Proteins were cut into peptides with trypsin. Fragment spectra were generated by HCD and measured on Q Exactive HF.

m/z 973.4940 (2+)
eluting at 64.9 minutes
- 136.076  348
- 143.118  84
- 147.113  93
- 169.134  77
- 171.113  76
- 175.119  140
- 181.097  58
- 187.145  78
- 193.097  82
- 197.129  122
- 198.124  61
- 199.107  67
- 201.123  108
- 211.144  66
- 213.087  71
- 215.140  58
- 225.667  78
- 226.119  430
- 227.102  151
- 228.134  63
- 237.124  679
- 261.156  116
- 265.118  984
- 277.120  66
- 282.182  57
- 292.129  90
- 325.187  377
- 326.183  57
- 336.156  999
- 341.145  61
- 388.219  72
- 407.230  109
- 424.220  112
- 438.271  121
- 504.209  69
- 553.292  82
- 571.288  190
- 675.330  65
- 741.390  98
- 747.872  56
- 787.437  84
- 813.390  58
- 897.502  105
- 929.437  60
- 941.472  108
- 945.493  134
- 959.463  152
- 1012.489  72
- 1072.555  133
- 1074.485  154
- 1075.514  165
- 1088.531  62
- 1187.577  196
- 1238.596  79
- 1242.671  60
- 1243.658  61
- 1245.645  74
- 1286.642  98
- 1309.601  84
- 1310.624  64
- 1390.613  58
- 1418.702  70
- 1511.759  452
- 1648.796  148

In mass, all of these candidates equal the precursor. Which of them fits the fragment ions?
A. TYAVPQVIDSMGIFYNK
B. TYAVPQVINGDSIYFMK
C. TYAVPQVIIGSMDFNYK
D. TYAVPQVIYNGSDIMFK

TYAVPQVIDSMGIFYNK, choice A. How many b and y ions match? 12 for A, 7 for B, 9 for C and 7 for D.

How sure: near certain, 99%
Ion assignments:
  136.08 immonium Y
  143.12 internal-AV-CO
  147.11 y1
  169.13 internal-VP-CO
  171.11 internal-AV
  197.13 internal-VP
  198.12 internal-PQ-CO
  226.12 internal-PQ
  228.13 internal-QV
  237.12 a2
  261.16 y2
  265.12 b2
  325.19 internal-VPQ
  336.16 b3
  424.22 y3
  438.27 internal-PQVI
  571.29 y4
  741.39 y6
  747.87 y13-NH3^2
  959.46 y8
  1074.49 y9
  1187.58 y10
  1286.64 y11
  1511.76 y13